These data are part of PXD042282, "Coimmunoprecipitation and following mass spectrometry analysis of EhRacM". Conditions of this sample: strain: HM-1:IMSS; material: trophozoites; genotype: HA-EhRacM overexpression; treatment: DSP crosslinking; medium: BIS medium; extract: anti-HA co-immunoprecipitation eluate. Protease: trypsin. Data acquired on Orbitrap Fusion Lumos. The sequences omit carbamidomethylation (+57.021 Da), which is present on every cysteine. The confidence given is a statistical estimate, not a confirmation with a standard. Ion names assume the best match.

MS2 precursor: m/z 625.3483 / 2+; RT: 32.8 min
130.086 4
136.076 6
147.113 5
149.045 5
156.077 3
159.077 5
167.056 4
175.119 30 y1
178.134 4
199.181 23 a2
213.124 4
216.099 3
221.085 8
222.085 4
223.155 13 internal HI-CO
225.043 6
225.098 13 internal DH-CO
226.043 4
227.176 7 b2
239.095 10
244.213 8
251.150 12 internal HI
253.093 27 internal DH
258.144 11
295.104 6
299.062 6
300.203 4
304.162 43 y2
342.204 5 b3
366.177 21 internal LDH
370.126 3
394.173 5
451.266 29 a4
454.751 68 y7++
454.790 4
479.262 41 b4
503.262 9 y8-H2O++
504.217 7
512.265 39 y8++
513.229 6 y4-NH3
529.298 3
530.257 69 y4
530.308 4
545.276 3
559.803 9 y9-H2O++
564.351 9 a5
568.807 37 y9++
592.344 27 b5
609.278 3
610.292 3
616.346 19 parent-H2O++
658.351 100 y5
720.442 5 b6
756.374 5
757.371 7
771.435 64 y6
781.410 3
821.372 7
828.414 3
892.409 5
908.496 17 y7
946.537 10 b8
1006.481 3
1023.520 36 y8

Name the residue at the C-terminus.
Arginine [R].

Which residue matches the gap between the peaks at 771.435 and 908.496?
The separation is 137.061, consistent with histidine (H) at residue mass 137.059.

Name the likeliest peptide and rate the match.
ILDHIKPEER
Probability correct: 99%

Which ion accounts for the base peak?
The ion at m/z 658.351 is y5, corresponding to the last 5 residues (KPEER), charge 1+.